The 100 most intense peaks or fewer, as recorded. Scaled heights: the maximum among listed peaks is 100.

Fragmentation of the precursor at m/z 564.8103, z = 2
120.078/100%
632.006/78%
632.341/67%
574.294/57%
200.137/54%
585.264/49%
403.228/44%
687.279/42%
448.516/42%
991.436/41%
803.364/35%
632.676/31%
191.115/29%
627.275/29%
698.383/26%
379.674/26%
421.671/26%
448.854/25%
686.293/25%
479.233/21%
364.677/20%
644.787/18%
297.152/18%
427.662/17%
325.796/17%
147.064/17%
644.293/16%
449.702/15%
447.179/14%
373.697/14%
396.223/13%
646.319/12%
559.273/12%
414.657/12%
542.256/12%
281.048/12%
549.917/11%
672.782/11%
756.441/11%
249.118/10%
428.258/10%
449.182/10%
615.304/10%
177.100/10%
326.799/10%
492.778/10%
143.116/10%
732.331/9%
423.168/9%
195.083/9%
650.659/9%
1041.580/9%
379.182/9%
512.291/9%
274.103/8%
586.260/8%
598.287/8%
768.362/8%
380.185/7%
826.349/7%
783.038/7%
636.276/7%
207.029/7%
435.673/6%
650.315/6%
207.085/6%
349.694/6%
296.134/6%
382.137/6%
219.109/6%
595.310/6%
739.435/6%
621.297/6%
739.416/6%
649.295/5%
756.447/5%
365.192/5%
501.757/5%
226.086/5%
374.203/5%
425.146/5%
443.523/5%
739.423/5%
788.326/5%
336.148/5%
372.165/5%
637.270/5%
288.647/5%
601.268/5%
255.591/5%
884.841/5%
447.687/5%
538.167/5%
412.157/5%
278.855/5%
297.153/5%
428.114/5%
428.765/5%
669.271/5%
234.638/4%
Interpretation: SGEVGGLTRPR 90%
PTMs: none; Calculated mass: 1127.6047 Da; Intensity explained: 4%; Bond coverage: 4 of 10; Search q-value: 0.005; Protein: Threonine--tRNA ligase (thrS, A0A1R4A8V7); Protein positions: 353-363; Precursor neutral mass: 1127.606 Da; Residues the ladder does not order: G5-R11
Explained peaks: 274.103 -> b3, 428.258 -> y8^2, 492.778 -> y9^2, 512.291 -> y4-17, 739.423 -> y7-17, 756.447 -> y7, 1041.580 -> y10

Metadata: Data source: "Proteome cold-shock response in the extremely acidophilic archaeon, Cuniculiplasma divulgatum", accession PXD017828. Taxonomy: Cuniculiplasma divulgatum. The study asks how the acidophilic archaeon Cuniculiplasma divulgatum responds to a short cold shock. Triplicate exponential cultures grown at 37 °C were split; one half was placed at 0 °C for 3 h while the other half stayed at 37 °C, and intracellular proteomes were compared by label-free quantification. Conditions of this sample: strain: S5 (JCM 30642T); material: cells; medium: modified DSMZ medium 88. Digestion was done with trypsin.